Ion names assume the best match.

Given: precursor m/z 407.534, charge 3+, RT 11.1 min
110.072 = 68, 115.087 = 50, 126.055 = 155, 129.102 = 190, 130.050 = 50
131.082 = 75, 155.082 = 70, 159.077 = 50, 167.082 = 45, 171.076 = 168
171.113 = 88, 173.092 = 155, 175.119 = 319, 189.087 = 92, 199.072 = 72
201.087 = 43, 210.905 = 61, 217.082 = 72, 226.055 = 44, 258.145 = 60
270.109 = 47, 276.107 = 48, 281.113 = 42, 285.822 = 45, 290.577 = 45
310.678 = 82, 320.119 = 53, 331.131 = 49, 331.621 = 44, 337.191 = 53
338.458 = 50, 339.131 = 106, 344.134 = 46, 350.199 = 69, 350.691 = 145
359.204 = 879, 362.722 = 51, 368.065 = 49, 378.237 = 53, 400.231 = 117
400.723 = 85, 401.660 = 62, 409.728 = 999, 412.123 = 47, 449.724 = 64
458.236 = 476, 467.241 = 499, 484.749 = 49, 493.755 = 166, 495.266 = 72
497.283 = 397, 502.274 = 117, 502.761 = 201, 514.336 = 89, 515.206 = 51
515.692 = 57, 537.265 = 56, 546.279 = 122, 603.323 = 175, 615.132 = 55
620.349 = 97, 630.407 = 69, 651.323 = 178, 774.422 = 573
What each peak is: 131.08 internal SA-CO | 159.08 internal SA | 175.12 y(1) | 189.09 a(2) | 199.07 b(2)-H2O | 217.08 b(2) | 270.11 b(3)-H2O | 310.68 y(5)^2+ | 350.20 y(6)-H2O^2+ | 350.69 y(6)-NH3^2+ | 359.20 y(6)^2+ | 400.72 y(7)-H2O^2+ | 409.73 y(7)^2+ | 458.24 y(8)-H2O^2+ | 467.24 y(8)^2+ | 493.76 y(9)-H2O^2+ | 502.27 y(4)-NH3 | 502.76 y(9)^2+ | 546.28 y(10)^2+ | 603.32 y(5)-NH3 | 620.35 y(5)
Proposed sequence: ESADTPTSTRR
Chance of being right: 99%
Molecular formula: C47H81N17O21
Theoretical neutral mass: 1219.5793 Da
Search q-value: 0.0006
Species: Homo sapiens
Neutral mass: 1219.580 Da
Residues the ladder does not order: T7-R10

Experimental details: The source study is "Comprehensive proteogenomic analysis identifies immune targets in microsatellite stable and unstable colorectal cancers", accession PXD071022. Sample species: Homo sapiens. Sample conditions: material: primary tumor tissue (colon); clinical group: colorectal adenocarcinoma; extract: HLA class I peptides (W6/32 immunoprecipitation). The analysis was done without digesting the sample with a protease. The mass spectrometer used for acquisition was Orbitrap Ascend.